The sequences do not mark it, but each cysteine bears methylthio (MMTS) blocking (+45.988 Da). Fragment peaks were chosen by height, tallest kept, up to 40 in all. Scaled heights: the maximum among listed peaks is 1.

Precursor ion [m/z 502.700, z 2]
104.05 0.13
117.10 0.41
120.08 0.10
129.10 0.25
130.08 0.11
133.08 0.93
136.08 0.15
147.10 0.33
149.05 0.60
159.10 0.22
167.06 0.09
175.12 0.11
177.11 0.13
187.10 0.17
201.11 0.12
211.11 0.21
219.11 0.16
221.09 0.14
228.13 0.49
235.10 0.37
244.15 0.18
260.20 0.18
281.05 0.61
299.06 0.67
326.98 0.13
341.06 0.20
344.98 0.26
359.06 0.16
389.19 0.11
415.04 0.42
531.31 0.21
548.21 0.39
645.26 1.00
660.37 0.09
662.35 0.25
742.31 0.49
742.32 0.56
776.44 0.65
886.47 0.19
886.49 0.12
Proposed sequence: CLPPHCSR (98%)
Molecular formula: C39H65N13O10S4 | Theoretical neutral mass: 1003.3860 Da | Bonds covered: 4 of 7 | Source protein: creatine kinase (CKB, A0AAD8CGR3) | Position in protein: 141-148 | Observed mass: 1003.385 Da | Residues the ladder does not order: C1-L2, H5-S7
Assignments:
175.12: y1
235.10: a2
548.21: y4
645.26: y5
742.31: y6

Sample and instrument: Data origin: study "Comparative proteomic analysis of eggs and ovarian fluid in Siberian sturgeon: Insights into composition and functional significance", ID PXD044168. Origin (species): Acipenser baerii. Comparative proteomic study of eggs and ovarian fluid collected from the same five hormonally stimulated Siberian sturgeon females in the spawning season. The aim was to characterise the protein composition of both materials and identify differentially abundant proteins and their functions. Enzyme used for proteolysis: trypsin. Spectra from Orbitrap Exploris 480.